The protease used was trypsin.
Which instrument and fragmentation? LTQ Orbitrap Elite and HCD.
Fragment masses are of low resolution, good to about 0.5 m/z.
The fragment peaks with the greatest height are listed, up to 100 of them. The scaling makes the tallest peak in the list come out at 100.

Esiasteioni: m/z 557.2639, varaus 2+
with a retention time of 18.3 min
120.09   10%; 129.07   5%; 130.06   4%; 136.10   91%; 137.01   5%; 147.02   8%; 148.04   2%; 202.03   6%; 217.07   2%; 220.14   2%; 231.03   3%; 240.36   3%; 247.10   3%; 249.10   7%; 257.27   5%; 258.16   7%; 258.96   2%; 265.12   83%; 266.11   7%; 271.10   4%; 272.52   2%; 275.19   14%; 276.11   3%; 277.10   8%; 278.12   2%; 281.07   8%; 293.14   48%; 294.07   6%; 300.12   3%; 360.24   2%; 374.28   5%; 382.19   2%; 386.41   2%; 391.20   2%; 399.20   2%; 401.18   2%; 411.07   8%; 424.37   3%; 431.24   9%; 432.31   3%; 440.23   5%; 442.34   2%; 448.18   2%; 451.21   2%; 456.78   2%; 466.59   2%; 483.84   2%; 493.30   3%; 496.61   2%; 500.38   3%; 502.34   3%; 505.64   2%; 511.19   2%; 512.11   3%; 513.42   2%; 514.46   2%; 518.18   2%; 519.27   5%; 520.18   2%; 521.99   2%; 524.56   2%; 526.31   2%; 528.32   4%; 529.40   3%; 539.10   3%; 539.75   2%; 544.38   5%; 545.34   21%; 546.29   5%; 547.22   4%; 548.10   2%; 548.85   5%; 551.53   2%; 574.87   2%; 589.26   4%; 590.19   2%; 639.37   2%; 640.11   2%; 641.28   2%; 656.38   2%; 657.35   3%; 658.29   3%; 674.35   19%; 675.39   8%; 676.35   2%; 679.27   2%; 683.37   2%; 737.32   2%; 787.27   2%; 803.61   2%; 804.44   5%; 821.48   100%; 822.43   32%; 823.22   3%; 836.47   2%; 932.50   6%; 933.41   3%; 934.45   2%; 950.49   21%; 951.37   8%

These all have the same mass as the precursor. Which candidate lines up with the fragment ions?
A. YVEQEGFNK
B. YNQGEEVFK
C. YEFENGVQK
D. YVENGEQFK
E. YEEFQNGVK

Answer: C

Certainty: confident, 99%
Interpreted peaks: 821.48 is y7+; 265.12 is a2+; 293.14 is b2+; 822.43 is y7+ isotope; 950.49 is y8+; 545.34 is y5+; 674.35 is y6+; 275.19 is y2+; 120.09 is Imm-F; 431.24 is y4+; 675.39 is y6+ isotope; 411.07 is y7++; 147.02 is y1+; 951.37 is y8+ isotope; 258.16 is y2-NH3+; 932.50 is y8-H2O+; 804.44 is y7-NH3+; 440.23 is b3+; 546.29 is y5+ isotope; 374.28 is y3+; 528.32 is y5-NH3+; 657.35 is y6-NH3+; 432.31 is y4+ isotope; 656.38 is y6-H2O+; 683.37 is b5+